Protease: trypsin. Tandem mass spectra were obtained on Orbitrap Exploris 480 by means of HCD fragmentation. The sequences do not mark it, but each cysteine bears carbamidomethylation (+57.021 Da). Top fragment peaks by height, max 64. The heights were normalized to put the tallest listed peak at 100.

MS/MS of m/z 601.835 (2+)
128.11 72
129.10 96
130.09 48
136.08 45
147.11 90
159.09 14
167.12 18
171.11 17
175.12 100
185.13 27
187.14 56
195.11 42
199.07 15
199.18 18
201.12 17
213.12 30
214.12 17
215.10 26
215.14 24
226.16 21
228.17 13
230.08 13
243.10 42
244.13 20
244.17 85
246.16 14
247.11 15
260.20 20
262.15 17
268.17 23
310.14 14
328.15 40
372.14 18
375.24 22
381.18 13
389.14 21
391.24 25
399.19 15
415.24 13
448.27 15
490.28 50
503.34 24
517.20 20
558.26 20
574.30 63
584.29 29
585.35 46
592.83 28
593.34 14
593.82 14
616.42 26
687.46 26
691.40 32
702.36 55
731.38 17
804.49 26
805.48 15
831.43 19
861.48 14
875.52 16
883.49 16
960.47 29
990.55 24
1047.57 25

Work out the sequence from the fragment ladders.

The neutral mass of the precursor (m/z 601.835, 2+) is 1201.655 Da.

y ladder as read from the C-terminus, with water plus a proton (19.018) as the base:
y1 147.11: +128.09 = K
y2 260.20: +113.09 = L/I
y4 448.27: +188.07 = a gap (could be G + M, or S + T, in either order)
y6 691.40: +243.13 = a gap (could be D + K, or R + S, in either order)
y7 804.49: +113.09 = L/I
y8 875.52: +71.03 = A
y9 990.55: +115.03 = D
y10 1047.57: +57.02 = G
Mass difference, last y ion to MH+: 155.09 = L/I with the terminal +42.01

b series from the N-terminal end, starting value H+ (1.007):
b? 213.12: +212.11 = residues left unassigned
b? 328.15: +115.03 = D
b? 399.19: +71.04 = A

Result: (ac)-LGDAL(243.13 Da)(188.07 Da)LK, incomplete where a mass is shown. Leu and Ile weigh the same, so both are written L.

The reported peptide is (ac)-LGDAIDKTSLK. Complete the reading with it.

- DK: calculated 243.122, observed 243.13
- TS: calculated 188.080, observed 188.07
Calculated mass 1201.655 Da; observed 1201.655 Da.

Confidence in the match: probable, 85%
Marked peaks:
128.11: a1+
129.10: y1-H2O+
130.09: y1-NH3+
147.11: y1+
185.13: a2+
195.11: b2-H2O+
213.12: b2+
260.20: y2+
310.14: b3-H2O+
328.15: b3+
381.18: b4-H2O+
399.19: b4+
448.27: y4+
592.83: precursor-H2O++
691.40: y6+
804.49: y7+
875.52: y8+
990.55: y9+
1047.57: y10+